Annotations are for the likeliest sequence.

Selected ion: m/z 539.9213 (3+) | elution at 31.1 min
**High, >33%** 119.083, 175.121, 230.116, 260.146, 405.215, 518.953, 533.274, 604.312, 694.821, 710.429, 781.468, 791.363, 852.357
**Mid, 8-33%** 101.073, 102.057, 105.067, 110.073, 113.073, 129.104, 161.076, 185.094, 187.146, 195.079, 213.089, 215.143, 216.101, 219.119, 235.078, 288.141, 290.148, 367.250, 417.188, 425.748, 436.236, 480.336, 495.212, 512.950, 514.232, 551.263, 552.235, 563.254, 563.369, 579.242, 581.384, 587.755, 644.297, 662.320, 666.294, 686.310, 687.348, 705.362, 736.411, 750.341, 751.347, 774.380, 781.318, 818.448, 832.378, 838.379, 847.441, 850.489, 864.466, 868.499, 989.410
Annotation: 101.073 (immonium Q), 110.073 (immonium H), 175.121 (y1), 213.089 (b2-NH3), 230.116 (b2), 436.236 (y3), 495.212 (y8 2+), 551.263 (y4), 552.235 (y9 2+), 579.242 (y10-NH3 2+), 587.755 (y10 2+), 644.297 (y11 2+), 666.294 (y5), 686.310 (y12-NH3 2+), 694.821 (y12 2+), 750.341 (y13-NH3 2+), 781.318 (y6), 852.357 (y7), 989.410 (y8)
Leading candidate: TQTLANHADDDNFR [99%]
Calculated monoisotopic mass: 1616.7179 Da
Precursor mass error: +14.9 ppm
Cleavages seen: 11 of 13
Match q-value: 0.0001
Source protein: Glycine--tRNA ligase beta subunit (glyS, A0ABM9UZX7)
Protein positions: 565-578
Species: Leuconostoc gasicomitatum
Order taken from the database: T1-Q2, N12-F13
Probable second peptide in the scan: RPIITEASM[Oxidation]AQTER, 3+, precursor 540.29. Ions: 367.250 (b3), 405.215 (y3), 480.336 (b4), 533.274 (y4), 581.384 (b5), 604.312 (y5), 710.429 (b6), 751.347 (y6), 781.468 (b7), 838.379 (y7), 868.499 (b8)

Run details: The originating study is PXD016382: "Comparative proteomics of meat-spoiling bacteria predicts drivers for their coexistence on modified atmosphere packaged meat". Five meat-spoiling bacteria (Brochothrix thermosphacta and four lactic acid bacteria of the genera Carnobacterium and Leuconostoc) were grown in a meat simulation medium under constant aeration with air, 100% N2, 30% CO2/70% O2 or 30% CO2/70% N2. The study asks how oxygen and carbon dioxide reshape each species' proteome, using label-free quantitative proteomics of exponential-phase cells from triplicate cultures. The sample: material: bacterial cells; medium: meat simulation medium; time: exponential growth phase. Digest: trypsin. Acquisition: HCD on Q Exactive HF-X.